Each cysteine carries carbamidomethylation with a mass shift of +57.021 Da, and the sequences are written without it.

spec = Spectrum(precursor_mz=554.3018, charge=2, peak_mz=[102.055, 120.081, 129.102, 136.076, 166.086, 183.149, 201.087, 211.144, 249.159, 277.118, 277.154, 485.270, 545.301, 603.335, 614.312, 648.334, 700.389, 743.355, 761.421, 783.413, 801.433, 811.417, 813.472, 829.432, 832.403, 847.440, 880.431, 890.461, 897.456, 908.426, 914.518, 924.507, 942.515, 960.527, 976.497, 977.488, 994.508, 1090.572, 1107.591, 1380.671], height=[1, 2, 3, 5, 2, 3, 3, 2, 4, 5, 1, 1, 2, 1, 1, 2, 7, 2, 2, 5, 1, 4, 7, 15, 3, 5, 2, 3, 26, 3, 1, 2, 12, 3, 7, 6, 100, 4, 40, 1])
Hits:
#1 LPNGRFKEF (0.99)
Modifications: none
Formula: C52H78N14O13
Calculated mass: 1106.5873 Da
Share of listed intensity explained: 76%
Cleavages seen: 5 of 8
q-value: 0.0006
Observed mass: 1106.589 Da
Assigned peaks: 166.086 y1, 783.413 y6, 897.456 y7, 994.508 y8, 211.144 b2, 813.472 b7, 942.515 b8, 277.118 y2-H2O, 880.431 y7-NH3, 976.497 y8-H2O, 977.488 y8-NH3, 924.507 b8-H2O, 183.149 a2, 914.518 a8, 1107.591 p, 700.389 int. PNGRFK, 102.055 E immonium, 120.081 F immonium

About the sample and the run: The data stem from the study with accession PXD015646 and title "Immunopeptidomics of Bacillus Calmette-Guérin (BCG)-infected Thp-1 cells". Sample details: organism: Homo sapiens infected with Mycobacterium bovis BCG; strain: THP-1; material: macrophage-like cells (PMA-differentiated); treatment: infection with BCG-GFP; extract: HLA class I-bound peptides (W6/32 immunoprecipitation); fraction: pooled even HPLC fractions. The peptides were measured without protease digestion. Instrument | Orbitrap Fusion Lumos.